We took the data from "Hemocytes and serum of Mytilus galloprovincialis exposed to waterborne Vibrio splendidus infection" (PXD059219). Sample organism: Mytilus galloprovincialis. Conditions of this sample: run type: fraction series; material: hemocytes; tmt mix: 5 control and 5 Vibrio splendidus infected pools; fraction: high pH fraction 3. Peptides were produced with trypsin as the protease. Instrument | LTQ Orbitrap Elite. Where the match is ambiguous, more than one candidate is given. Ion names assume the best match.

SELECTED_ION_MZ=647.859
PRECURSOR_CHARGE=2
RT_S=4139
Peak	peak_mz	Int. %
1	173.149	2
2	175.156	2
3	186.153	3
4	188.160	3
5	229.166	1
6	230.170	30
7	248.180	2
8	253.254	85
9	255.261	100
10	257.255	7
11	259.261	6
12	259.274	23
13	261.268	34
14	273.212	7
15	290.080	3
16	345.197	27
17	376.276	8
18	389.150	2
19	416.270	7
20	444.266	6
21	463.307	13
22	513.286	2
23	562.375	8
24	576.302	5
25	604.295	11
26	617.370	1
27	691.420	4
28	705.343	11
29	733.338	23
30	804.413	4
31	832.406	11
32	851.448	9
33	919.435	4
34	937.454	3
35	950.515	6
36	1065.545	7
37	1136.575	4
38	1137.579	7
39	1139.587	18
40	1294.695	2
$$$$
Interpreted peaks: [(230.170, "whole tag"), (345.197, "b1+"), (376.276, "y1+"), (389.150, "int(VC(cam)E)"), (416.270, "a2+"), (444.266, "b2+"), (463.307, "y2+"), (562.375, "y3+"), (576.302, "a3+"), (604.295, "b3+"), (691.420, "y4+"), (705.343, "a4+"), (733.338, "b4+"), (804.413, "a5+"), (832.406, "b5+"), (851.448, "y5+"), (919.435, "b6+"), (950.515, "y6+")]
What it could be:
1. (tmt)-DVC(cam)EVSK(tmt) - 0.99
Modifications: a TMT 6/10/11-plex tag on the N-terminus, carbamidomethylation on C3 and a TMT 6/10/11-plex tag on K7
Theoretical neutral mass: 1293.7004 Da
Neutral mass: 1293.703 Da